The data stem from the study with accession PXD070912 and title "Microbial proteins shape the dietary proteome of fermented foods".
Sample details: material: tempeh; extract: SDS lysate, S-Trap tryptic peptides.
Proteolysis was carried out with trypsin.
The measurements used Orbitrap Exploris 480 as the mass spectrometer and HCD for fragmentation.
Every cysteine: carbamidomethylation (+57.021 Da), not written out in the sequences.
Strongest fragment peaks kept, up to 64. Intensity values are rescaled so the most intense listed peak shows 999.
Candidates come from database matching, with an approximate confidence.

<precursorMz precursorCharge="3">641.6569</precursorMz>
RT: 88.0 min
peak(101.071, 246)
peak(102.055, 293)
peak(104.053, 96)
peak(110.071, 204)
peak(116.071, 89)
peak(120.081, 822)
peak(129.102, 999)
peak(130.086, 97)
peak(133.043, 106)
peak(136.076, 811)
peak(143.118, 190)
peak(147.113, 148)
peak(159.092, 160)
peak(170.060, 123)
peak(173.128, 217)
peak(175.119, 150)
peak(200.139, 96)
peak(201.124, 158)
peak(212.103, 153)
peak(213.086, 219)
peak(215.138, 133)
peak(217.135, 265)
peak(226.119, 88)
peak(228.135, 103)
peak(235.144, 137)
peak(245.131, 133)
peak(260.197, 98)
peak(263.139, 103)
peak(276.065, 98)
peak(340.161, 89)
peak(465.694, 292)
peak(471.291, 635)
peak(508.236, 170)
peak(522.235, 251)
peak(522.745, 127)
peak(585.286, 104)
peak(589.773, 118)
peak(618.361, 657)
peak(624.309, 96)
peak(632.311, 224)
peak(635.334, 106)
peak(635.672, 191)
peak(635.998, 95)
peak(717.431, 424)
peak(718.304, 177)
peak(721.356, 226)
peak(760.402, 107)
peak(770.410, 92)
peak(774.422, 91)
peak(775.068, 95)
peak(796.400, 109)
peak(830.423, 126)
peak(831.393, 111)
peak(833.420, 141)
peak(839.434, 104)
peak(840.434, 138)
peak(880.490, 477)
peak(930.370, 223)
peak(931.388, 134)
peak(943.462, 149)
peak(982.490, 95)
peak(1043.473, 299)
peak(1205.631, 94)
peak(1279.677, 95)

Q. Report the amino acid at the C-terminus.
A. Residue: lysine (K).

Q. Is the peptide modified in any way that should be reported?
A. Negative.

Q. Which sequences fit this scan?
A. PDFKDDPDLYVFPNLK
Assignment confidence: almost certain

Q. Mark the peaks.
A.
129.10: y(1)-H2O
120.08: imm F
136.08: imm Y
618.36: y(5)
471.29: y(4)
880.49: y(7)
717.43: y(6)
1043.47: b(9)
465.69: b(8) 2+
522.24: b(9) 2+
213.09: b(2)
718.30: b(6)
212.10: internal-PN
147.11: y(1)
235.14: internal-YV-CO
263.14: internal-YV
228.14: internal-NL
260.20: y(2)
130.09: y(1)-NH3
200.14: internal-NL-CO

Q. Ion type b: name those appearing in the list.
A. b2, b6, b8 and b9.

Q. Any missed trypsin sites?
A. n = 1; after K4.

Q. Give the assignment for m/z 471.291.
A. The annotation at m/z 471.291 is y(4), which stands for the last 4 residues (PNLK), charge 1+.

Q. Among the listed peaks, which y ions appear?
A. y1, y2, y4, y5, y6 and y7.